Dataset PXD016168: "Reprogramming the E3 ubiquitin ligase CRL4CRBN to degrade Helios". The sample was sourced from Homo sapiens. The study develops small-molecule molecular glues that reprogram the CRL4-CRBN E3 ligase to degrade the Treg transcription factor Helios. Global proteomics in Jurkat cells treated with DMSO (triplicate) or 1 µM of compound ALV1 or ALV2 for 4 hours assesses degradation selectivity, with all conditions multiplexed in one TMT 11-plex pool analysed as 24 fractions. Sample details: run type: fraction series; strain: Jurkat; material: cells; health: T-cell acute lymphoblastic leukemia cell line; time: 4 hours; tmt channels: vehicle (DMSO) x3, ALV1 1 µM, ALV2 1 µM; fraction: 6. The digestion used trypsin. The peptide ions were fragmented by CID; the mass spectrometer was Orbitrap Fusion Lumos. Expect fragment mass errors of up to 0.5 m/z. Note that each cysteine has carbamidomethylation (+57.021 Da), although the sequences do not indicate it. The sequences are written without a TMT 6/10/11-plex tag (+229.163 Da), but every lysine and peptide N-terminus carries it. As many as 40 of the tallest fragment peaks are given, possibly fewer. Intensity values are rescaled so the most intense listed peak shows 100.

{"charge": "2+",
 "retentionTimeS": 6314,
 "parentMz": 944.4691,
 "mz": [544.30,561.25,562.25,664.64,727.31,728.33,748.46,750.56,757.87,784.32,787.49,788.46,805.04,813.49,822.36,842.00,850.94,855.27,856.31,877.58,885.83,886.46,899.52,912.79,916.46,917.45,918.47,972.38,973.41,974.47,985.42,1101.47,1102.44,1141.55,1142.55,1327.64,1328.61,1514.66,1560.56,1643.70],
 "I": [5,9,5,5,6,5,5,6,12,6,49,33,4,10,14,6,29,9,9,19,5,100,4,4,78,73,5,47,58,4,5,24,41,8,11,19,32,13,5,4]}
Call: VTNGSVEPQGEWEGAV
Confidence: high, 90%
Modifications: only the fixed ones
Elemental formula: C79[13C]4H127N20[15N]O29
Mass error: +1.2 ppm
Backbone bonds with an ion: 5 of 15
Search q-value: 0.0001
Order not shown by the fragments: V1-N3, G4-V6, P8-Q9, G10-E11, W12-V16
Explained peaks: y5 (561.25), y9 (972.38), y10 (1101.47), b3 (544.30), b6 (787.49), b7 (916.46), b9 (1141.55), b11 (1327.64), b7-NH3 (899.52)